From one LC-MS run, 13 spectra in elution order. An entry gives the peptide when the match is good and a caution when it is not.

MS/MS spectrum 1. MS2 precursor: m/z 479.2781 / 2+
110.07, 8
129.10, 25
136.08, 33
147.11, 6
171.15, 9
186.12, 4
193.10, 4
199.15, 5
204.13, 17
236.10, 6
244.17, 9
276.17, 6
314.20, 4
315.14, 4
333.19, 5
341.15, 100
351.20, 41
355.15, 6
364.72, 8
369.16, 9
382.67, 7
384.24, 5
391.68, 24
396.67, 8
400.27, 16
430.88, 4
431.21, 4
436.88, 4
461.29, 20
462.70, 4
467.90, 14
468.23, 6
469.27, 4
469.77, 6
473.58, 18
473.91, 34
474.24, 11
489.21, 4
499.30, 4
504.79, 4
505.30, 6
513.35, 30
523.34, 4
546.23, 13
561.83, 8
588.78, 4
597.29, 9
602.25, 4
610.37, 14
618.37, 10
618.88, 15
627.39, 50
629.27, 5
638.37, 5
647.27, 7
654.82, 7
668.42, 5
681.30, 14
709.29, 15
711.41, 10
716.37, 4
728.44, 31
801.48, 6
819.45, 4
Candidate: unassigned

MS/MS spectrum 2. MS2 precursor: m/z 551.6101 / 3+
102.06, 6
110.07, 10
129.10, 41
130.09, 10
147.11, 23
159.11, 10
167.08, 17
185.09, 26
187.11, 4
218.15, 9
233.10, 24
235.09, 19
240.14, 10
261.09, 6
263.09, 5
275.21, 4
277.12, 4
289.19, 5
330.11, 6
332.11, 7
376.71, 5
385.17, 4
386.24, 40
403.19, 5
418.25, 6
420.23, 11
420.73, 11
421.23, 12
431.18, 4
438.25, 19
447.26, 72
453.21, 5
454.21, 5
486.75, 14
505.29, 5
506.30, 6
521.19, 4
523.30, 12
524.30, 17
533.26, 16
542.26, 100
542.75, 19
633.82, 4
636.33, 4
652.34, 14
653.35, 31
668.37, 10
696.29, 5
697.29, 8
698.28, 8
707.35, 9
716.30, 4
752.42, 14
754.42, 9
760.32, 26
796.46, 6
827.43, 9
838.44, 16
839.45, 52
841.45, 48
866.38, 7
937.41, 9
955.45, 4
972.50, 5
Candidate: unknown

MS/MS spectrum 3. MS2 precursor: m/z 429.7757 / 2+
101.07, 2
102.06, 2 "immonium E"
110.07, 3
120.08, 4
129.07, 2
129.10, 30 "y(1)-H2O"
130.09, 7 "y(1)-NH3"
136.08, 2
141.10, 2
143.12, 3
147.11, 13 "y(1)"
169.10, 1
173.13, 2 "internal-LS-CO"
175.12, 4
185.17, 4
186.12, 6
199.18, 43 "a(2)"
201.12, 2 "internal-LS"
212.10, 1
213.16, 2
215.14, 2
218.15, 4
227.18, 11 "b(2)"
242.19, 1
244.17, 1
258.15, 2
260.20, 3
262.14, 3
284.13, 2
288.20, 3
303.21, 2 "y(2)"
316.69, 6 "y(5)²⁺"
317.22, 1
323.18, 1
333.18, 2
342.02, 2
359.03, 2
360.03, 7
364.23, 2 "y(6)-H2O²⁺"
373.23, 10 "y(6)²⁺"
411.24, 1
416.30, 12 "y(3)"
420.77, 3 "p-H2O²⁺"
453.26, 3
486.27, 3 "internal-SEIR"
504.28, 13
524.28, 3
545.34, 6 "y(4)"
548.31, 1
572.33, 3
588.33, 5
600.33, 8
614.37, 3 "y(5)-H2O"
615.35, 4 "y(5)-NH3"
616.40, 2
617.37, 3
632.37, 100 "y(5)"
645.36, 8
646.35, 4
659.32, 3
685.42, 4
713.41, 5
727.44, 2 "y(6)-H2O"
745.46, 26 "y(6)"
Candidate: LLSEIRK - 0.50 / LLSELRK - 0.20 / LISELRK - 0.20

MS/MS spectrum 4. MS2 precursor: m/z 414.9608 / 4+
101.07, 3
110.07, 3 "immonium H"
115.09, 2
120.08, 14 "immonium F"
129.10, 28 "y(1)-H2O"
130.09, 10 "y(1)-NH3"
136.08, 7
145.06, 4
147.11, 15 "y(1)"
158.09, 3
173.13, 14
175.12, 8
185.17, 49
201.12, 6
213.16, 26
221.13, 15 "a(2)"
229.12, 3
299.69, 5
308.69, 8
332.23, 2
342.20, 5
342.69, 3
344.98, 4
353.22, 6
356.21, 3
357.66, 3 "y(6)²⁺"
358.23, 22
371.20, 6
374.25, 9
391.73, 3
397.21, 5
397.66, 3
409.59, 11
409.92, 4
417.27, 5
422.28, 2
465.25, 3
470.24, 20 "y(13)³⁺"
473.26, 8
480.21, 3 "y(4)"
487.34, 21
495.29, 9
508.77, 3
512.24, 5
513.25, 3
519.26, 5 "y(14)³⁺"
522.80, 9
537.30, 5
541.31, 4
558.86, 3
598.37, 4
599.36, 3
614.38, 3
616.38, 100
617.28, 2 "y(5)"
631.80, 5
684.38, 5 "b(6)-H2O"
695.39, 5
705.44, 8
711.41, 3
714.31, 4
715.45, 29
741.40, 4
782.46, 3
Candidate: TFTVRPSPGPHSMDK - 0.90
Mass error: +3.1 ppm
Protein: Small ribosomal subunit protein eS4 (rps4e, P62428)

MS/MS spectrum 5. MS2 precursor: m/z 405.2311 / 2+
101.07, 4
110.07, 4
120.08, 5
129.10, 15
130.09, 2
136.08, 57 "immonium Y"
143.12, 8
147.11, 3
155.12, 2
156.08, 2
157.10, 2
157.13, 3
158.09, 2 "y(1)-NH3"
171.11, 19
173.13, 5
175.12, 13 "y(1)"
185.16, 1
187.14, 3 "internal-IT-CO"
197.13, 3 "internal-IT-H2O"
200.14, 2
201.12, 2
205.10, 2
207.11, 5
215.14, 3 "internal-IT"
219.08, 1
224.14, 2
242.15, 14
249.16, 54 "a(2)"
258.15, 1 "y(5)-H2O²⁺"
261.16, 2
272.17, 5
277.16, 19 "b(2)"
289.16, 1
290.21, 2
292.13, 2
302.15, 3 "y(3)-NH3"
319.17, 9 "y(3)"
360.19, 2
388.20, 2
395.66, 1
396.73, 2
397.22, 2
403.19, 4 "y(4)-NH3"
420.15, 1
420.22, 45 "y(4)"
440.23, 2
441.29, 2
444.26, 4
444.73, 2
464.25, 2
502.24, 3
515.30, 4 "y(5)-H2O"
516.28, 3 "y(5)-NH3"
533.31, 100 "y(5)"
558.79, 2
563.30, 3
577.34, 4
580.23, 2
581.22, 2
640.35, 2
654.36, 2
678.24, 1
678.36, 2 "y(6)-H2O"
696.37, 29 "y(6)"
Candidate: LYITGSR - 0.90
Mass error: +4.1 ppm
Protein: Phosphoribosylamine--glycine ligase (purD, Q6M079)

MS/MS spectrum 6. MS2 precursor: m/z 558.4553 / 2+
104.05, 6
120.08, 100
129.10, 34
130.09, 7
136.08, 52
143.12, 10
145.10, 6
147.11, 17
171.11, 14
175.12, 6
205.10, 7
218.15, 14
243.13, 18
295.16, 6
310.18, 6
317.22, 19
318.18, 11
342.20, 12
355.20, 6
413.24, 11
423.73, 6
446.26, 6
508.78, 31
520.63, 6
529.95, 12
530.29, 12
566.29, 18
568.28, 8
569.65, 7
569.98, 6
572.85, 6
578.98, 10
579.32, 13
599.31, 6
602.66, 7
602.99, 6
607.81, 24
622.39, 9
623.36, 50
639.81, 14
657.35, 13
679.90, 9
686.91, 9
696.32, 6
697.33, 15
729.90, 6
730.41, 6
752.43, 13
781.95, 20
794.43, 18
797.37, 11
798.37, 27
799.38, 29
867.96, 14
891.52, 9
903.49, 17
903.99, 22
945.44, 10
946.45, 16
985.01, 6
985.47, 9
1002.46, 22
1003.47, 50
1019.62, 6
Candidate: no confident match

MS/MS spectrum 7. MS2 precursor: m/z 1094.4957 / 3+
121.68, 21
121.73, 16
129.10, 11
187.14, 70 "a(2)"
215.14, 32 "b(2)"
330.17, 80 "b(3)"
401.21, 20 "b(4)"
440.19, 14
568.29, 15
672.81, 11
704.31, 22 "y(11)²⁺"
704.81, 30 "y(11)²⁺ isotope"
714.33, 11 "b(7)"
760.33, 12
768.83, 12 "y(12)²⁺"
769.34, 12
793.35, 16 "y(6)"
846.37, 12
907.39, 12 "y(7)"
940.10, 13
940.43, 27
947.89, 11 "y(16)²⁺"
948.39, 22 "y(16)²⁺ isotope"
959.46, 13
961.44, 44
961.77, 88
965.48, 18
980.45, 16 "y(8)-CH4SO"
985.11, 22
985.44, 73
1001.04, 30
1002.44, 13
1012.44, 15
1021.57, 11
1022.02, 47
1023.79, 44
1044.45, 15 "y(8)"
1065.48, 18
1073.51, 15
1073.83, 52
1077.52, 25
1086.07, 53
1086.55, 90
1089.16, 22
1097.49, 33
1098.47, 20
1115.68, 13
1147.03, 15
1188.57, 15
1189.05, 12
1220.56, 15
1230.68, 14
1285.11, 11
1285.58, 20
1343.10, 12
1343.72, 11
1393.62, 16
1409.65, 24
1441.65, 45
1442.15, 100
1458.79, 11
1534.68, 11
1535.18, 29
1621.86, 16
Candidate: TLDAPTDEFVGLKGGEDEPHEHNPM[+15.9949]MGWR - 0.45 / TLDAPTDEFVGLKGGEDEPHEHNPMM[+15.9949]GWR - 0.45
Protein: Phosphoenolpyruvate synthase (ppsA, Q6LY97)

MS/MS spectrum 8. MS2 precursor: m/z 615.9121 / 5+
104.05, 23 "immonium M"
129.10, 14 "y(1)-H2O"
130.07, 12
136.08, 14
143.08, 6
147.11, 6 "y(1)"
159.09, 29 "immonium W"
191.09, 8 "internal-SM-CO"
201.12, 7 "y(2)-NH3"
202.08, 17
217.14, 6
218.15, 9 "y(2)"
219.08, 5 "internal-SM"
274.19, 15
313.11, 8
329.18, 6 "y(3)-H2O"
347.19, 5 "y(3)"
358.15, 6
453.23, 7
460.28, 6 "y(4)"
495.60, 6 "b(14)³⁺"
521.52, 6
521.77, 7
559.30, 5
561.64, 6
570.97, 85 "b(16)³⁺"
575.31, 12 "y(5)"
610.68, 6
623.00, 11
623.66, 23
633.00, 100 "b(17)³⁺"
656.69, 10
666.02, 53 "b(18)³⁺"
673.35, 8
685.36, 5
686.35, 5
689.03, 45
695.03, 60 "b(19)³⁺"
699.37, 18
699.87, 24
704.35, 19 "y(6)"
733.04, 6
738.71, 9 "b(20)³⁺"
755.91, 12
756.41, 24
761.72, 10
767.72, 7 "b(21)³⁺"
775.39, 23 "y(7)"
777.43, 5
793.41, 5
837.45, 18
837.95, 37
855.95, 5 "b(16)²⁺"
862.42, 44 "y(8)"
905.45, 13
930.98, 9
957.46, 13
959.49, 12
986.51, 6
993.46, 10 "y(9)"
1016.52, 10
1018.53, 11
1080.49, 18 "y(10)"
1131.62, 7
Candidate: RGSSGSTRPLRTEVPEWVSMSAEDIEAK - 0.90
Mass error: +4.9 ppm
Protein: Small ribosomal subunit protein uS15 (rps15, Q6LWX5)

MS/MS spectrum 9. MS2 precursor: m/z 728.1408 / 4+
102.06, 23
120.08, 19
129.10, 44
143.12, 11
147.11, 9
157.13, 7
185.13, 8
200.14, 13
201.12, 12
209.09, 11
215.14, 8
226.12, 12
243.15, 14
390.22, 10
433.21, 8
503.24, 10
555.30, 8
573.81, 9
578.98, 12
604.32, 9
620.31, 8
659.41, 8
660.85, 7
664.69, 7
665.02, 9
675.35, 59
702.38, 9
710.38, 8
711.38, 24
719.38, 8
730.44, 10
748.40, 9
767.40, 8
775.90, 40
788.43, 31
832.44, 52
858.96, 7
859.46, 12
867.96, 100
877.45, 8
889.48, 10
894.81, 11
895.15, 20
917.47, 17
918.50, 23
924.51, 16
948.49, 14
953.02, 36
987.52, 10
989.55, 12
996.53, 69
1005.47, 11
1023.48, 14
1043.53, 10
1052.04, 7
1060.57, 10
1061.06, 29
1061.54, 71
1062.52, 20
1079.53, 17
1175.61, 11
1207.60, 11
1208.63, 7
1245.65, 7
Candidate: no reliable match

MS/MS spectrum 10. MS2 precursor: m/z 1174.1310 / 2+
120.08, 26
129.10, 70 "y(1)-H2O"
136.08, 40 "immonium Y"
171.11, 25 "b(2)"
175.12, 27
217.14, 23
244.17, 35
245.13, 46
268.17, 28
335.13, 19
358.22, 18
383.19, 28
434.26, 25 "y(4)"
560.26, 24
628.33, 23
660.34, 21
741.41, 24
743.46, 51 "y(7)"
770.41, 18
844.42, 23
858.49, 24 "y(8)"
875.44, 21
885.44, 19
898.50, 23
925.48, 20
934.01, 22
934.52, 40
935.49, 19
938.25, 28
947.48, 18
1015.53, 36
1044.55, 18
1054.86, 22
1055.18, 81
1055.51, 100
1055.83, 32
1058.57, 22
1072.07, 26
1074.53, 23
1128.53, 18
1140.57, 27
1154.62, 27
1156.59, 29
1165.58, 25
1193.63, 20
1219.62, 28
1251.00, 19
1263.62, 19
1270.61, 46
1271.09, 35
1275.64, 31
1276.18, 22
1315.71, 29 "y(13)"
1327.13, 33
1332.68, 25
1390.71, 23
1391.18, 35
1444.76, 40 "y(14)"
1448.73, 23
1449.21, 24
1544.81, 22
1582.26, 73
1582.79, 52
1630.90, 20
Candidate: AVINGYVSVEGEASIDPVISLSK - 0.80

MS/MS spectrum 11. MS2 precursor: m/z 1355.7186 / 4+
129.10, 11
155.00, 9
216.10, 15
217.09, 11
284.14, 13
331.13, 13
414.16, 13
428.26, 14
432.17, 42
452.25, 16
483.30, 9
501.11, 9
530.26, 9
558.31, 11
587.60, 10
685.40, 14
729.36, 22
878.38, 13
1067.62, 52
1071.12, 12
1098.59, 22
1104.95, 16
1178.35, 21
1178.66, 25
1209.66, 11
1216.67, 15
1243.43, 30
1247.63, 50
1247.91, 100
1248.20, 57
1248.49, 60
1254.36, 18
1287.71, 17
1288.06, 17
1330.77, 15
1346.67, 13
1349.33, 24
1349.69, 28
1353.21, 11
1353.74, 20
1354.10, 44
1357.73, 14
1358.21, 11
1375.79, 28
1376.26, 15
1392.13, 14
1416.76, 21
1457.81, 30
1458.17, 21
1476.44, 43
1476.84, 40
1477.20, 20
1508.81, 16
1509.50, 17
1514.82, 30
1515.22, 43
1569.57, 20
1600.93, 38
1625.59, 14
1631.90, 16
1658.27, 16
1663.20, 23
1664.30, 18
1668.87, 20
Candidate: unassigned

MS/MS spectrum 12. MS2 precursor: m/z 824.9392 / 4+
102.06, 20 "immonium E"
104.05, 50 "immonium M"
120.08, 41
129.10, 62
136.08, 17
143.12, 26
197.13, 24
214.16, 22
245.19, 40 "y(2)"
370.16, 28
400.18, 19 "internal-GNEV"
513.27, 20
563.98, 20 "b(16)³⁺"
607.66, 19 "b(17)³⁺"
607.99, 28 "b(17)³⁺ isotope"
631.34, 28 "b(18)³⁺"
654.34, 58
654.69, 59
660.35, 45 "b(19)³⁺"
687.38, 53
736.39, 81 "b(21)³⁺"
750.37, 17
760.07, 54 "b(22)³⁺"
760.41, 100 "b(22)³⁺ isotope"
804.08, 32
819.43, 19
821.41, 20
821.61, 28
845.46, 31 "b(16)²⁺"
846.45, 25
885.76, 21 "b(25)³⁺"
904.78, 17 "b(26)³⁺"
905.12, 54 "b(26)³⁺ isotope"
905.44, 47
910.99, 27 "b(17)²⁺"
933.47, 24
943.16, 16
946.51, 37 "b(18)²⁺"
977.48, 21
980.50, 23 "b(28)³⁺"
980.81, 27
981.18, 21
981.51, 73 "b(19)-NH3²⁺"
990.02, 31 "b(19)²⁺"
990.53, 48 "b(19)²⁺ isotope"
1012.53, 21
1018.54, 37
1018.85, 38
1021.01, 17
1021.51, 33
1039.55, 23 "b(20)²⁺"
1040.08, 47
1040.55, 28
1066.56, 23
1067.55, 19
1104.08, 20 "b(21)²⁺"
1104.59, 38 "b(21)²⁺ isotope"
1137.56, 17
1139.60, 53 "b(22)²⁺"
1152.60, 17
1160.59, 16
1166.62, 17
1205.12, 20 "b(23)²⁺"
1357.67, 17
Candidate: KGNEVVEVKKAHGDVVMASVEAMMDGINLLI - 0.90
Mass error: +9.0 ppm
Protein: Putative (R)-citramalate synthase CimA (cimA, Q6LYH3)

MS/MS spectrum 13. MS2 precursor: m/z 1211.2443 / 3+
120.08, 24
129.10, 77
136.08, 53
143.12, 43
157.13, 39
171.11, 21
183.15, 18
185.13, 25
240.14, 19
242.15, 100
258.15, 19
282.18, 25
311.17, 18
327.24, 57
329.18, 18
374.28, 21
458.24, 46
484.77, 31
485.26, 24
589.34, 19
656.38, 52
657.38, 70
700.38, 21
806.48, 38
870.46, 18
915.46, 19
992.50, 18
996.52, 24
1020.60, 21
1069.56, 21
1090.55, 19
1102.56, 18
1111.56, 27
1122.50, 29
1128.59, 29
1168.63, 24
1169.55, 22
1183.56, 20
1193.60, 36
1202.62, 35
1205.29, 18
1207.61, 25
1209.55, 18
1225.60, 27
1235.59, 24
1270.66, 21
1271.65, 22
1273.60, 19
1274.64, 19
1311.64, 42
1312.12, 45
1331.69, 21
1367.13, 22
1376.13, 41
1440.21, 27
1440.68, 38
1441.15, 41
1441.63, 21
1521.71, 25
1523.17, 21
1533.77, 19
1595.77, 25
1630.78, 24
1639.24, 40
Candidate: unassigned

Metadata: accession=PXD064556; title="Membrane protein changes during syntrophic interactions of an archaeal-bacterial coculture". Organisms in this study: Nitratidesulfovibrio vulgaris str. Hildenborough and Methanococcus maripaludis S2. Sample details: treatment: monoculture; material: whole cells; medium: CCMA medium, anaerobic, 37 °C; time: stationary phase. Cleavage enzyme: trypsin. Measured on Orbitrap Exploris 480 (HCD).